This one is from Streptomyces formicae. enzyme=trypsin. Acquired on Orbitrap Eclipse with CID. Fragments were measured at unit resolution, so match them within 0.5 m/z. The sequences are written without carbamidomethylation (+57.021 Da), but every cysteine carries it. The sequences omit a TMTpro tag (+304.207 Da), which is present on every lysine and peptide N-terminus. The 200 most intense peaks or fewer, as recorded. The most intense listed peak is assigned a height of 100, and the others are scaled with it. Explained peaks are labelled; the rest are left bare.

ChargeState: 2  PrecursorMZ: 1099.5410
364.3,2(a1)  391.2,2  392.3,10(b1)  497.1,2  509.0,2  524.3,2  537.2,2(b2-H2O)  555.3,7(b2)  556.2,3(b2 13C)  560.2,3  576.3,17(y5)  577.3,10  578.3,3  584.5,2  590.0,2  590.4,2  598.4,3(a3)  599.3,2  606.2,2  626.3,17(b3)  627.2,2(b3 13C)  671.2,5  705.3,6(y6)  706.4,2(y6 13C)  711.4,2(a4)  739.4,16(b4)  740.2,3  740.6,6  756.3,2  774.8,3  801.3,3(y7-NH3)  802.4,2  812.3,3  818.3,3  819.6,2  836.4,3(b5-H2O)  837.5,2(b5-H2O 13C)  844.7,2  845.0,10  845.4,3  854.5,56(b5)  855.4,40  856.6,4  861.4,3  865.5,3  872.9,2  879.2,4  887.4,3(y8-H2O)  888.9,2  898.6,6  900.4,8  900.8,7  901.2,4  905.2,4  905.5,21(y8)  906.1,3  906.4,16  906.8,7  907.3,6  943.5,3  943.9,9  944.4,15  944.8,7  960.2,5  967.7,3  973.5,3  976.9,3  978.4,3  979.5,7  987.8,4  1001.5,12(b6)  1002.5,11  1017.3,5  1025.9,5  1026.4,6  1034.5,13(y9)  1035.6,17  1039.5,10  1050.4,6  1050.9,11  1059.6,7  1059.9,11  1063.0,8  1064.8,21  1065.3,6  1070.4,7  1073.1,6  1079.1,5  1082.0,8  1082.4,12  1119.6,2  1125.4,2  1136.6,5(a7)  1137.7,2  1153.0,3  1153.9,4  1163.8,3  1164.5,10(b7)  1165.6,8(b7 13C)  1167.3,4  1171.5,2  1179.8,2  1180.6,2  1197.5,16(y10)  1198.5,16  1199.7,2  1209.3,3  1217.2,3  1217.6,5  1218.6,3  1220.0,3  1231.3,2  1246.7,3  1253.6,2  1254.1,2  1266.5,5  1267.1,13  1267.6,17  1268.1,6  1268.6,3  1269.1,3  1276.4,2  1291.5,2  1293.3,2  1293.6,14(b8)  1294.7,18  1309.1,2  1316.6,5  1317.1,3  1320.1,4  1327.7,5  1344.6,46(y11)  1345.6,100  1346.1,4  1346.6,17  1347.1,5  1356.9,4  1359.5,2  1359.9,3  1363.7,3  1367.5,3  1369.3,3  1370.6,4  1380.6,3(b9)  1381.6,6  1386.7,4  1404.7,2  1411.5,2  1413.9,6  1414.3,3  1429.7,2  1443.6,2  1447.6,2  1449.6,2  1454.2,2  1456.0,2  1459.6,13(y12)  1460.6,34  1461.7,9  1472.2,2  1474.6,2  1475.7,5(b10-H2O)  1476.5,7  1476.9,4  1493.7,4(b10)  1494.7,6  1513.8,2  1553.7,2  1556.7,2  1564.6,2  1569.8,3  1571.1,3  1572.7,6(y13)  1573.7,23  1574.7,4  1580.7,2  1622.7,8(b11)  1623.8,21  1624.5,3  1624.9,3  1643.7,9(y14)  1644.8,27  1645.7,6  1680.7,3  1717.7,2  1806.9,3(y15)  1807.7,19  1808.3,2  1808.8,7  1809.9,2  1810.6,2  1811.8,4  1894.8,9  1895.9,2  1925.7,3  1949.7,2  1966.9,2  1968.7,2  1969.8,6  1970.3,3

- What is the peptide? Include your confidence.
  SYALDFYESLEGMNVR
Probability correct: 99%